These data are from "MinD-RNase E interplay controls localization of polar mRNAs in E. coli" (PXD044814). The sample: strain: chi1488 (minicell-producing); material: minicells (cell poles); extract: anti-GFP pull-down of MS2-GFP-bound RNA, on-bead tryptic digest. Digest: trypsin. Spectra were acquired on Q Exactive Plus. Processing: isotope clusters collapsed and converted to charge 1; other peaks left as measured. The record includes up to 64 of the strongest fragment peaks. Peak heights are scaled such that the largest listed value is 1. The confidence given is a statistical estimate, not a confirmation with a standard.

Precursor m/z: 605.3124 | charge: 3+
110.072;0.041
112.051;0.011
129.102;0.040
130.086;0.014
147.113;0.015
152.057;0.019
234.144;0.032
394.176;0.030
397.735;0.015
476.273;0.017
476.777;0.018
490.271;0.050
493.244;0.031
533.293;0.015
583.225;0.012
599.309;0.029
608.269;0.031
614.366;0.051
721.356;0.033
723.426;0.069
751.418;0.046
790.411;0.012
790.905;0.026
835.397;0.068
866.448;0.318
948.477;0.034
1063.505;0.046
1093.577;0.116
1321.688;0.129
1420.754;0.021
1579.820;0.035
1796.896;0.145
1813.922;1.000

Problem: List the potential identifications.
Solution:
1. IRSTVGHDLNLDVC(+57.02)SK - high, 99%

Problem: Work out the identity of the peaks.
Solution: imm(H) = 110.072, y1-H2O = 129.102, y1-NH3 = 130.086, y1 = 147.113, y2 = 234.144, y3 = 394.176, b9^2+ = 490.271, y4 = 493.244, prec-H2O^3+ = 599.309, y5 = 608.269, b6 = 614.366, y6 = 721.356, a7 = 723.426, b7 = 751.418, b14^2+ = 790.905, y7 = 835.397, b8 = 866.448, y8 = 948.477, y9 = 1063.505, b10 = 1093.577, b12 = 1321.688, b13 = 1420.754, prec = 1813.922

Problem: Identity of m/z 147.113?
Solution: That's y1 at m/z 147.113, in other words the last residue (K), charge 1+.

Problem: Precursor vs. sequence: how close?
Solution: We calculate m/z 605.3124, so the error is +0.1 ppm.

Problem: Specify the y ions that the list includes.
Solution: y1, y2, y3, y4, y5, y6, y7, y8 and y9.

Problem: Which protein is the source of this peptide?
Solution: Large ribosomal subunit protein bL31 (rpmE, P0A7N0), residues 24 to 39.